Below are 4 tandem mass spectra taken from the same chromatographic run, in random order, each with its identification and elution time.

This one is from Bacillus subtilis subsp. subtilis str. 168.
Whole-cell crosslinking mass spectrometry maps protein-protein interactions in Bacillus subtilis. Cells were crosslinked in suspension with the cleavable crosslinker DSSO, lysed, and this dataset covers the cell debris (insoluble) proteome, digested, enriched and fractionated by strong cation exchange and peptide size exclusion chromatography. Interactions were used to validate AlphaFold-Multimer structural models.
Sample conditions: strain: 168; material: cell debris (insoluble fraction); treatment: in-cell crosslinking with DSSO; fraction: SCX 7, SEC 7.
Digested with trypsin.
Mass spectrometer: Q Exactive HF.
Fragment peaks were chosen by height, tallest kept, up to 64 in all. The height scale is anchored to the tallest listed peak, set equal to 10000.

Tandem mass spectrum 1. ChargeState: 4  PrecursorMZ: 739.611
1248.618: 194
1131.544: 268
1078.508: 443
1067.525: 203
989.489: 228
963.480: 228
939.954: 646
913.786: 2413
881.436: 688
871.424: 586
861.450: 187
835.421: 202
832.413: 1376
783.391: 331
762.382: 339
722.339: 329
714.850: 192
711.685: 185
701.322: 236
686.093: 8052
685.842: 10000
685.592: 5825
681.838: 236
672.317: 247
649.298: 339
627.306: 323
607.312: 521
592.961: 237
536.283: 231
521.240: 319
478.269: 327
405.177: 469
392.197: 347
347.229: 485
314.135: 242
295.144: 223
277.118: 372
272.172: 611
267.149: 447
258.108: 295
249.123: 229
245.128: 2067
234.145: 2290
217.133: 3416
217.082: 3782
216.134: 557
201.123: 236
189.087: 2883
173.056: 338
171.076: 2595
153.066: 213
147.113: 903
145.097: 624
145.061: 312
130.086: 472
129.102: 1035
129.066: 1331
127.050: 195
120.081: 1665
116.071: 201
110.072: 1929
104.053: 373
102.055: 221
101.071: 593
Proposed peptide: TDPFFEQLVHGVLEHQDQLDEMISK [99%]
Identified fragments:
1248.618: 194 [n/a]
1131.544: 268 [n/a]
1078.508: 443 [y9]
1067.525: 203 [n/a]
989.489: 228 [y17^2]
963.480: 228 [y8]
939.954: 646 [y16^2]
913.786: 2413 [y23^3]
881.436: 688 [y22^3]
871.424: 586 [y15^2]
861.450: 187 [n/a]
835.421: 202 [y7]
832.413: 1376 [y21^3]
783.391: 331 [y20^3]
762.382: 339 [int. PFFEQL]
722.339: 329 [y6]
714.850: 192 [n/a]
711.685: 185 [n/a]
701.322: 236 [n/a]
686.093: 8052 [n/a]
685.842: 10000 [b12^2]
685.592: 5825 [y23^4]
681.838: 236 [n/a]
672.317: 247 [y11^2]
649.298: 339 [int. PFFEQ]
627.306: 323 [b11-18^2]
607.312: 521 [y5]
592.961: 237 [n/a]
536.283: 231 [n/a]
521.240: 319 [int. PFFE]
478.269: 327 [y4]
405.177: 469 [int. FEQ]
392.197: 347 [int. PFF]
347.229: 485 [y3]
314.135: 242 [b3]
295.144: 223 [int. FF]
277.118: 372 [int. FE]
272.172: 611 [n/a]
267.149: 447 [int. FF-28]
258.108: 295 [int. EQ]
249.123: 229 [int. FE-28]
245.128: 2067 [int. PF]
234.145: 2290 [y2]
217.133: 3416 [int. PF-28]
217.082: 3782 [b2]
216.134: 557 [y2-18]
201.123: 236 [int. IS]
189.087: 2883 [a2]
173.056: 338 [n/a]
171.076: 2595 [n/a]
153.066: 213 [n/a]
147.113: 903 [y1]
145.097: 624 [n/a]
145.061: 312 [n/a]
130.086: 472 [y1-17]
129.102: 1035 [y1-18]
129.066: 1331 [n/a]
127.050: 195 [n/a]
120.081: 1665 [F immonium]
116.071: 201 [n/a]
110.072: 1929 [H immonium]
104.053: 373 [M immonium]
102.055: 221 [E immonium]
101.071: 593 [Q immonium]
RT: 96.5 min

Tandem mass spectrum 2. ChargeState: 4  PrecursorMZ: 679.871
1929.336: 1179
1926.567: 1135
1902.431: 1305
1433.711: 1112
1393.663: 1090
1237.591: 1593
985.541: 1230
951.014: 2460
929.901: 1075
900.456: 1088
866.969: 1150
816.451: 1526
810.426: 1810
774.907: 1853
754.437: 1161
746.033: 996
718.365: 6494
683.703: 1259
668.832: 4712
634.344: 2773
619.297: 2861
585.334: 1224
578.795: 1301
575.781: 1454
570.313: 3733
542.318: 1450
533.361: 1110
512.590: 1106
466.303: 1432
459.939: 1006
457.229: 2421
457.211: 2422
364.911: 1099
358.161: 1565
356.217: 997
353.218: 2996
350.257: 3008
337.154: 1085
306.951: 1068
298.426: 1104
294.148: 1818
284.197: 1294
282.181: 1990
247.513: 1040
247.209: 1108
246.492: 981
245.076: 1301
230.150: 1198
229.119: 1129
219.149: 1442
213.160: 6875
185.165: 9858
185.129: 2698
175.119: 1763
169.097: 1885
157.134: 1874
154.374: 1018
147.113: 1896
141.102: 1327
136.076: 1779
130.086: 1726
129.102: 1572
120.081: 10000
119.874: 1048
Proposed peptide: LVEDIVFPALALVVSGGHTELVYM(ox)K [99%]
Identified fragments:
1929.336: 1179 [n/a]
1926.567: 1135 [n/a]
1902.431: 1305 [n/a]
1433.711: 1112 [n/a]
1393.663: 1090 [n/a]
1237.591: 1593 [y11]
985.541: 1230 [n/a]
951.014: 2460 [y18^2]
929.901: 1075 [n/a]
900.456: 1088 [n/a]
866.969: 1150 [y16^2]
816.451: 1526 [b7]
810.426: 1810 [y15^2]
774.907: 1853 [y14^2]
754.437: 1161 [n/a]
746.033: 996 [n/a]
718.365: 6494 [y13^2]
683.703: 1259 [n/a]
668.832: 4712 [y12^2]
634.344: 2773 [y18^3]
619.297: 2861 [y11^2]
585.334: 1224 [n/a]
578.795: 1301 [n/a]
575.781: 1454 [y10^2]
570.313: 3733 [b5]
542.318: 1450 [a5]
533.361: 1110 [n/a]
512.590: 1106 [n/a]
466.303: 1432 [int. PALAL]
459.939: 1006 [n/a]
457.229: 2421 [b4]
457.211: 2422 [y3]
364.911: 1099 [n/a]
358.161: 1565 [int. EDI]
356.217: 997 [n/a]
353.218: 2996 [int. PALA]
350.257: 3008 [n/a]
337.154: 1085 [n/a]
306.951: 1068 [n/a]
298.426: 1104 [n/a]
294.148: 1818 [y2]
284.197: 1294 [int. ALV]
282.181: 1990 [int. PAL]
247.513: 1040 [n/a]
247.209: 1108 [n/a]
246.492: 981 [n/a]
245.076: 1301 [int. ED]
230.150: 1198 [y2-64]
229.119: 1129 [int. VE]
219.149: 1442 [n/a]
213.160: 6875 [b2]
185.165: 9858 [a2]
185.129: 2698 [int. AL]
175.119: 1763 [n/a]
169.097: 1885 [int. PA]
157.134: 1874 [int. AL-28]
154.374: 1018 [n/a]
147.113: 1896 [y1]
141.102: 1327 [int. PA-28]
136.076: 1779 [Y immonium]
130.086: 1726 [y1-17]
129.102: 1572 [y1-18]
120.081: 10000 [F immonium]
119.874: 1048 [n/a]
RT: 97.4 min

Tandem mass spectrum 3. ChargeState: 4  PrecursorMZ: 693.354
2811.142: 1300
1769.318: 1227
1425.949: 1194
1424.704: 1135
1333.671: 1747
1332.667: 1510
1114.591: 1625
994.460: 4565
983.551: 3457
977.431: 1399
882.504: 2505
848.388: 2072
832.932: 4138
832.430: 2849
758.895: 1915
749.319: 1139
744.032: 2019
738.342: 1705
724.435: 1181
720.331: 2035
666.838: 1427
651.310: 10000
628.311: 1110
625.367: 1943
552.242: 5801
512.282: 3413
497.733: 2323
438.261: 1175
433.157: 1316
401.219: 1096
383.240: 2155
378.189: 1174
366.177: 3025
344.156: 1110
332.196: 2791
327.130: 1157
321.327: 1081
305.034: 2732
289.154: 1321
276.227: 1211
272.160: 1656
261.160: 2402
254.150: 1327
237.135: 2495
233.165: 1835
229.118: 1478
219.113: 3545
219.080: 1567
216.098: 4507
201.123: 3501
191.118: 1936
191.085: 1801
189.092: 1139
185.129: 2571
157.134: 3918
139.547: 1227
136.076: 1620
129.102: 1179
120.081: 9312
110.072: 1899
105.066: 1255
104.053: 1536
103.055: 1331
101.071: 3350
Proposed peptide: DLHDAVSQQLFAISMMTSAVLEHVK [99%]
Identified fragments:
2811.142: 1300 [n/a]
1769.318: 1227 [n/a]
1425.949: 1194 [n/a]
1424.704: 1135 [n/a]
1333.671: 1747 [y12 M+1]
1332.667: 1510 [y12]
1114.591: 1625 [y10]
994.460: 4565 [b9]
983.551: 3457 [y9]
977.431: 1399 [b9-17]
882.504: 2505 [y8]
848.388: 2072 [b8-18]
832.932: 4138 [y15^2 M+1]
832.430: 2849 [y15^2]
758.895: 1915 [y14^2]
749.319: 1139 [n/a]
744.032: 2019 [n/a]
738.342: 1705 [b7]
724.435: 1181 [y6]
720.331: 2035 [b7-18]
666.838: 1427 [y12^2]
651.310: 10000 [b6]
628.311: 1110 [n/a]
625.367: 1943 [y5]
552.242: 5801 [b5]
512.282: 3413 [y4]
497.733: 2323 [b9^2]
438.261: 1175 [n/a]
433.157: 1316 [n/a]
401.219: 1096 [n/a]
383.240: 2155 [y3]
378.189: 1174 [n/a]
366.177: 3025 [b3]
344.156: 1110 [int. SQQ]
332.196: 2791 [int. LFA]
327.130: 1157 [n/a]
321.327: 1081 [n/a]
305.034: 2732 [n/a]
289.154: 1321 [n/a]
276.227: 1211 [n/a]
272.160: 1656 [int. AIS]
261.160: 2402 [int. LF]
254.150: 1327 [int. AIS-18]
237.135: 2495 [int. HV]
233.165: 1835 [int. LF-28]
229.118: 1478 [b2]
219.113: 3545 [int. FA]
219.080: 1567 [int. SM]
216.098: 4507 [int. SQ]
201.123: 3501 [a2]
191.118: 1936 [int. FA-28]
191.085: 1801 [int. SM-28]
189.092: 1139 [n/a]
185.129: 2571 [int. AI]
157.134: 3918 [int. AI-28]
139.547: 1227 [n/a]
136.076: 1620 [n/a]
129.102: 1179 [y1-18]
120.081: 9312 [F immonium]
110.072: 1899 [H immonium]
105.066: 1255 [n/a]
104.053: 1536 [M immonium]
103.055: 1331 [n/a]
101.071: 3350 [Q immonium]
RT: 98.5 min

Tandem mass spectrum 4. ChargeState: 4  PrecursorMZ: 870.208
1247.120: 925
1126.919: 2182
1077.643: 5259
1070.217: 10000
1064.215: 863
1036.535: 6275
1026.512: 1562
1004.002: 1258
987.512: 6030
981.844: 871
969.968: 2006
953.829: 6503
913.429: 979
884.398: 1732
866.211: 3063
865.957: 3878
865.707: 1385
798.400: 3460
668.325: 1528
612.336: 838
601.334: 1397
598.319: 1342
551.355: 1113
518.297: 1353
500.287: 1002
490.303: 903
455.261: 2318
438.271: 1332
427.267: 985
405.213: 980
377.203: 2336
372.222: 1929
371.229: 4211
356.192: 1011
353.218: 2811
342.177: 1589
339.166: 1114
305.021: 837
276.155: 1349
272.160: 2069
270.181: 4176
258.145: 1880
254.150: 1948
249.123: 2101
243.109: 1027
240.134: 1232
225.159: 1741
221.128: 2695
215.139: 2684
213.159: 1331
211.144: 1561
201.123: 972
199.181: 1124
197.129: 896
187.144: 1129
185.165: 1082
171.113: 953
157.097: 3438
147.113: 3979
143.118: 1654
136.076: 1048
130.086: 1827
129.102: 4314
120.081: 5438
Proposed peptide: VGITFTPLRPSGTVIIDDERLDVVSEGSFTEK [99%]
Identified fragments:
1247.120: 925 [y23^2]
1126.919: 2182 [y31^3]
1077.643: 5259 [n/a]
1070.217: 10000 [y29^3]
1064.215: 863 [n/a]
1036.535: 6275 [y28^3]
1026.512: 1562 [y18^2]
1004.002: 1258 [n/a]
987.512: 6030 [y27^3]
981.844: 871 [n/a]
969.968: 2006 [y17^2]
953.829: 6503 [y26^3]
913.429: 979 [y16^2]
884.398: 1732 [y8]
866.211: 3063 [parent-17^4 M+1]
865.957: 3878 [parent-17^4]
865.707: 1385 [parent-18^4]
798.400: 3460 [y14^2]
668.325: 1528 [y6]
612.336: 838 [n/a]
601.334: 1397 [b6-18]
598.319: 1342 [n/a]
551.355: 1113 [n/a]
518.297: 1353 [b5]
500.287: 1002 [b5-18]
490.303: 903 [a5]
455.261: 2318 [n/a]
438.271: 1332 [n/a]
427.267: 985 [n/a]
405.213: 980 [n/a]
377.203: 2336 [y3]
372.222: 1929 [n/a]
371.229: 4211 [b4]
356.192: 1011 [n/a]
353.218: 2811 [b4-18]
342.177: 1589 [n/a]
339.166: 1114 [n/a]
305.021: 837 [n/a]
276.155: 1349 [y2]
272.160: 2069 [int. GIT]
270.181: 4176 [b3]
258.145: 1880 [y2-18]
254.150: 1948 [int. GIT-18]
249.123: 2101 [int. TF]
243.109: 1027 [n/a]
240.134: 1232 [n/a]
225.159: 1741 [n/a]
221.128: 2695 [int. TF-28]
215.139: 2684 [int. IT]
213.159: 1331 [int. VI]
211.144: 1561 [int. PL]
201.123: 972 [int. TV]
199.181: 1124 [n/a]
197.129: 896 [int. IT-18]
187.144: 1129 [int. IT-28]
185.165: 1082 [int. VI-28]
171.113: 953 [int. GI]
157.097: 3438 [b2]
147.113: 3979 [y1]
143.118: 1654 [int. GI-28]
136.076: 1048 [n/a]
130.086: 1827 [y1-17]
129.102: 4314 [a2]
120.081: 5438 [F immonium]
RT: 75.2 min